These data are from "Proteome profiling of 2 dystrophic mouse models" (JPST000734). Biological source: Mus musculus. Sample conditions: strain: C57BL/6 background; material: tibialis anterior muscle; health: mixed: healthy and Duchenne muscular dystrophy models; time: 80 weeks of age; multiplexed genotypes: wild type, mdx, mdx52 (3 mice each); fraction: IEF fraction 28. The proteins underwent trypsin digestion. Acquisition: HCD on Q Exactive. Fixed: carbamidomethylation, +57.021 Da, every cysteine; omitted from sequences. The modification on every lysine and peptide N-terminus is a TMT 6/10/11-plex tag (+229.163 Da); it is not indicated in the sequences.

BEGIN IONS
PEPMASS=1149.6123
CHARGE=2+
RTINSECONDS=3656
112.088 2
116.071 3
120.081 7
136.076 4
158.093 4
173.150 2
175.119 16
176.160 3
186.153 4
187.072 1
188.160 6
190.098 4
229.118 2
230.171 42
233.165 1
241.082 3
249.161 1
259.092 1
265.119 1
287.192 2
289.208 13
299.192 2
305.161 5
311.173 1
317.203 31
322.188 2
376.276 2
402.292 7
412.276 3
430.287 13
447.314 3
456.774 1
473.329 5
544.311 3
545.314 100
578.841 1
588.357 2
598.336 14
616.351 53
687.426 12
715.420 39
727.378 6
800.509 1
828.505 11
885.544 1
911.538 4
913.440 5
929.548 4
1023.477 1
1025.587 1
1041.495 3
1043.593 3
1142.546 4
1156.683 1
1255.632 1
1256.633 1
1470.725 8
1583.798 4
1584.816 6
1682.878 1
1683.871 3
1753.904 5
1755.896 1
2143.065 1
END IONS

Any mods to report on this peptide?
No reportable modification.

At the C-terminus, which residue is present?
Arginine (R)

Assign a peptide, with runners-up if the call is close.
  SLDAVITNLTQGEEYLFR, firm

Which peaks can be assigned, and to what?
175.119: y1; 322.188: y2; 598.336: y4; 727.378: y5; 913.440: y7; 1041.495: y8; 1142.546: y9; 1255.632: y10; 1470.725: y12; 1583.798: y13; 1682.878: y14; 1753.904: y15; 317.203: b1; 430.287: b2; 545.314: b3; 616.351: b4; 715.420: b5; 828.505: b6; 929.548: b7; 1043.593: b8; 1156.683: b9; 158.093: y1-17; 305.161: y2-17; 412.276: b2-18; 911.538: b7-18; 1025.587: b8-18; 1683.871: b14-17; 289.208: a1; 402.292: a2; 588.357: a4; 687.426: a5; 800.509: a6; 187.072: DA internal; 229.118: LD internal; 241.082: EE-18 internal; 259.092: EE internal; 112.088: imm(R-17); 120.081: imm(F); 136.076: imm(Y); 230.171: whole tag; 1256.633: y10 M+1

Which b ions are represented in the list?
b1, b2, b3, b4, b5, b6, b7, b8 and b9.

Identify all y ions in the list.
y1, y2, y4, y5, y7, y8, y9, y10, y12, y13, y14 and y15.

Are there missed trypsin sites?
None present.